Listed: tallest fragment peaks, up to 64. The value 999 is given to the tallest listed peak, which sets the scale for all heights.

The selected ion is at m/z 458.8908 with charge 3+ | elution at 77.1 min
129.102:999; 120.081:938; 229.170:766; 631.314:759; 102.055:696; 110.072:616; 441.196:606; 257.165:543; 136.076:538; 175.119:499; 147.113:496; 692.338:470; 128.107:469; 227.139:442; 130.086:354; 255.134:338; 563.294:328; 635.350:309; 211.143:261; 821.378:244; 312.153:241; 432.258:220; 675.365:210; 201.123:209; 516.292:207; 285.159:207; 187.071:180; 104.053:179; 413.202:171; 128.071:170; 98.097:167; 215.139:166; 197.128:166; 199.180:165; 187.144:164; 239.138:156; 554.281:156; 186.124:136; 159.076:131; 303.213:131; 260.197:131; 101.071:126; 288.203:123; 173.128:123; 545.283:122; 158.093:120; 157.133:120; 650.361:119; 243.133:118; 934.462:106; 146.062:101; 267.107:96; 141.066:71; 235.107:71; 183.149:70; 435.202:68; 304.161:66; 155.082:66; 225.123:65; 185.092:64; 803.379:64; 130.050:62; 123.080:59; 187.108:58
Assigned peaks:
y1 147.113
y2 303.213
y3 432.258
y4 563.294
y5 692.338
y6 821.378
y7 934.462
b2 255.134
b3 312.153
b4 441.196
b5 554.281
y1-H2O 129.102
y1-NH3 130.086
y4-H2O 545.283
a1 98.097
a2 227.139
a4 413.202
imm E 102.055
imm M 104.053
Suggested sequence: [Delta:H(2)C(2)]-VEGELEEMERK
Confidence: probable, 90%
Not ruled out: nothing close
Mods: an acetaldehyde adduct on the N-terminus; Calculated mass: 1373.6497 Da; Precursor mass error: +0.6 ppm; Source protein: Myosin-10 (Myh10, Q61879); Protein positions: 871-881; Residues whose order the peaks leave open: V1-E2

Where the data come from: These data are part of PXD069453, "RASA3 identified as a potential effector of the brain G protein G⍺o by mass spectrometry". The sample material stems from Mus musculus. Experimental condition: material: whole brain lysate immunoprecipitate; treatment: anti-Gαo IP, GTPγS; dose: 100 µM nucleotide; extract: gel plug in-gel tryptic digest. The protein sample was treated with trypsin for digestion. Spectrometer: Q Exactive Plus.